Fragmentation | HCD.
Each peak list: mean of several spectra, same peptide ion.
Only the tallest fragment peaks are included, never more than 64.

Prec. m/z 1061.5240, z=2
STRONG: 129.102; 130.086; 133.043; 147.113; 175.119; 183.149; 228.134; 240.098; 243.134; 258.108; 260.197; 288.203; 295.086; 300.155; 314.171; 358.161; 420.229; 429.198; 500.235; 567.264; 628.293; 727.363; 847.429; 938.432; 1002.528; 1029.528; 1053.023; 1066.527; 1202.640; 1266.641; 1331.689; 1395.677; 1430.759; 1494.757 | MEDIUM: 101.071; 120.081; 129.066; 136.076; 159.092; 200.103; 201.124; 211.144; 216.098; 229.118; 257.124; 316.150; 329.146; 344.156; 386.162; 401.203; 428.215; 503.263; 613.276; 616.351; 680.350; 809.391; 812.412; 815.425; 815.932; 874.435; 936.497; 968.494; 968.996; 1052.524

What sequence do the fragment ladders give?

Taking the precursor at m/z 1061.5240 with its charge of 2+, we get a neutral mass of 2121.033 Da.

Here is the y series, read from the C-terminus and starting from water plus a proton (19.018):
y1 147.113: +128.095 = K
y2 260.197: +113.084 = L/I
y? 420.229: +160.032 = perhaps C + G (order unknown)
y? 567.264: +147.035 = M(+15.99)
y? 680.350: +113.086 = L/I
y? 809.391: +129.041 = E
y? 938.432: +129.041 = E
y? 1066.527: +128.095 = K
y? 1266.641: +200.114 = perhaps L/I + S, or T + V (order unknown)
y? 1395.677: +129.036 = E
y? 1494.757: +99.080 = V
Remainder from the last y ion to MH+: 627.28 = an unread stretch

b ions in order from the N-terminus, measured from a proton (1.007):
b? 300.155: +299.148 = perhaps L/I + W (order unknown)
b? 429.198: +129.043 = E
b? 500.235: +71.037 = A
b? 628.293: +128.058 = Q
b? 727.363: +99.070 = V

Putting the steps together: (299.148 Da)EAQVE(200.114 Da)KEELM[+15.9949](160.032 Da)LK. This is not a full sequence. Any L could be I.

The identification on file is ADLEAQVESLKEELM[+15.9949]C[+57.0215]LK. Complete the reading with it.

- ADL: calculated 299.148, observed 299.148
- SL: calculated 200.116, observed 200.114
- C[+57.0215]: calculated 160.031, observed 160.032
The peptide's calculated mass is 2121.033 Da.

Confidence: high
Peaks accounted for:
101.071,imm Q
129.102,y1-H2O
130.086,y1-NH3
133.043,imm C(cam)
147.113,y1
200.103,internal-AQ
201.124,internal-SL
228.134,internal-QV
229.118,internal-DL
243.134,internal-LE
260.197,y2
300.155,b3
314.171,internal-LEA
316.150,internal-VES
329.146,internal-EAQ
358.161,internal-DLE
401.203,a4
420.229,y3
428.215,internal-EAQV
429.198,b4
500.235,b5
503.263,y4-CH4SO
567.264,y4
616.351,y5-CH4SO
628.293,b6
680.350,y5
727.363,b7
809.391,y6
815.425,y14-CH4SO(2+)
815.932,y14-CH4SO(2+)+i
847.429,y14(2+)
874.435,y7-CH4SO
936.497,y16-CH4SO(2+)
938.432,y7
968.494,y16(2+)
968.996,y16(2+)+i
1002.528,y8-CH4SO
1029.528,p-CH4SO(2+)
1052.524,p-H2O(2+)
1066.527,y8
1202.640,y10-CH4SO
1266.641,y10
1331.689,y11-CH4SO
1395.677,y11
1430.759,y12-CH4SO
1494.757,y12